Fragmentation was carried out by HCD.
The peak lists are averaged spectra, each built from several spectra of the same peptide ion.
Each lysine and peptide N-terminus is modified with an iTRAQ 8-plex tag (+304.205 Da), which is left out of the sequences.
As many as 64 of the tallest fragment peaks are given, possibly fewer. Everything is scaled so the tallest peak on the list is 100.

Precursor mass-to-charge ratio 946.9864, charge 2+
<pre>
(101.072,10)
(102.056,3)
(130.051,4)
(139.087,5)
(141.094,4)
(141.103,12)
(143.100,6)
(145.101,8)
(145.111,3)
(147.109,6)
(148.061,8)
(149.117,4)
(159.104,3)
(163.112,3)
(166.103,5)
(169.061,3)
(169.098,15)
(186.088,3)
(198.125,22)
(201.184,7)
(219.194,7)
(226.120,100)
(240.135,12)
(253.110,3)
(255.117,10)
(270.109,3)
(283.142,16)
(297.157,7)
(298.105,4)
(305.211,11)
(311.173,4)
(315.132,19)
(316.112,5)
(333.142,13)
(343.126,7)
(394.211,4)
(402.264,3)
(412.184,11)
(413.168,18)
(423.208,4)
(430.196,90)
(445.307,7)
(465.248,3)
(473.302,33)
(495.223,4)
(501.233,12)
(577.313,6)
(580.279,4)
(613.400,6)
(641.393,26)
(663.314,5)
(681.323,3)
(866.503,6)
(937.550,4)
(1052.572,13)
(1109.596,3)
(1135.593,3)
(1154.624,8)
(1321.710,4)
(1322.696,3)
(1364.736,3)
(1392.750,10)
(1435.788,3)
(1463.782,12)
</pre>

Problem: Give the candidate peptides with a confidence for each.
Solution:
#1 PAPAPQADTPAAAPQGE: confident, 99%

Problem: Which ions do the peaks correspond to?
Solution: 148.06 y1 +E, 333.14 y3 +QG, 430.20 y4 +P, 501.23 y5 +A, 402.26 b1 +P, 473.30 b2 +A, 641.39 b4 +PA, 866.50 b6 +PQ, 937.55 b7 +A, 1052.57 b8 +D, 1321.71 b11 +TPA, 1392.75 b12 +A, 1463.78 b13 +A, 130.05 y1-H2O, 315.13 y3-H2O, 316.11 y3-NH3, 412.18 y4-H2O, 413.17 y4-NH3, 1135.59 b9-H2O, 445.31 a2, 613.40 a4, 1364.74 a12, 1435.79 a13, 141.10 int AP-CO, 169.10 int AP, 186.09 int QG, 198.13 int PQ-CO, 226.12 int PQ, 240.14 int APA, 283.14 int PQG, 297.16 int APQ, 311.17 int PAAA, 394.21 int PAPQ, 465.25 int PAPQA, 580.28 int PAPQAD, 101.07 Q immonium, 102.06 E immonium, 305.21 intact tag, 1322.70 b11 M+1

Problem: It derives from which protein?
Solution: Protein HemX (hemX, P09127), residues 377 to 393.